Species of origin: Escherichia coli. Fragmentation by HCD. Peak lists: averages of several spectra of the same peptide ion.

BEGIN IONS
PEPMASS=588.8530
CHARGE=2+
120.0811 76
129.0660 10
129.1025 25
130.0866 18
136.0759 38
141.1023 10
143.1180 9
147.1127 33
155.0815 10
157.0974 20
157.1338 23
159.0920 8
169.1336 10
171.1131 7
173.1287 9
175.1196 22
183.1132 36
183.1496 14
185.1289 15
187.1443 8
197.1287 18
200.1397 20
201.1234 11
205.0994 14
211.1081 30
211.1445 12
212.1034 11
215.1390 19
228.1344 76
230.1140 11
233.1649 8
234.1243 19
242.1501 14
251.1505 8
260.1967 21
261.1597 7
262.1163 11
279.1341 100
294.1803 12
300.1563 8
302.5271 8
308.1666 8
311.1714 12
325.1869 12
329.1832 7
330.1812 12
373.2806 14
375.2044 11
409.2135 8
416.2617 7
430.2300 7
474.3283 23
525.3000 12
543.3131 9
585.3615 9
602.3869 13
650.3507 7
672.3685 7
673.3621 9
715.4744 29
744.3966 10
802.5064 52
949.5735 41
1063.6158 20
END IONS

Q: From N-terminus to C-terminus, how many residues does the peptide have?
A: Residues: 10.

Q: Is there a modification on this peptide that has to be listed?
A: Modifications to report: none.

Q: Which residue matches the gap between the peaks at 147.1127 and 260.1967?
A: The distance between the peaks is 113.0840, which fits the residue mass of leucine or isoleucine (L/I), 113.0841.

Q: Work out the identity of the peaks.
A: imm F 120.0811; y1-H2O 129.1025; y1-NH3 130.0866; y1 147.1127; internal SL-CO 173.1287; internal SL-H2O 183.1132; internal TL-CO 187.1443; internal TL-H2O 197.1287; a2 200.1397; internal SL 201.1234; b2-NH3 211.1081; internal QT-H2O 212.1034; internal TL 215.1390; b2 228.1344; internal QT 230.1140; internal NF-CO 234.1243; internal LQ 242.1501; y2 260.1967; internal NF 262.1163; internal SLQ-H2O 311.1714; internal SLQ 329.1832; y3 373.2806; b3 375.2044; internal SLQT 430.2300; y4 474.3283; y5-NH3 585.3615; y5 602.3869; y6 715.4744; y7 802.5064; y8 949.5735; y9 1063.6158

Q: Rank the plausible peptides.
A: INFSLQTLIK - firm

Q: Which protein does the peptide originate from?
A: Probable two-component-system connector protein YmgA (ymgA, P75992), residues 26 to 35.

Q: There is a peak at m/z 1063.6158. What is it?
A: The m/z 1063.6158 peak is y9, meaning the last 9 residues (NFSLQTLIK), charge 1+.

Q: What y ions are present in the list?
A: y1, y2, y3, y4, y5, y6, y7, y8 and y9.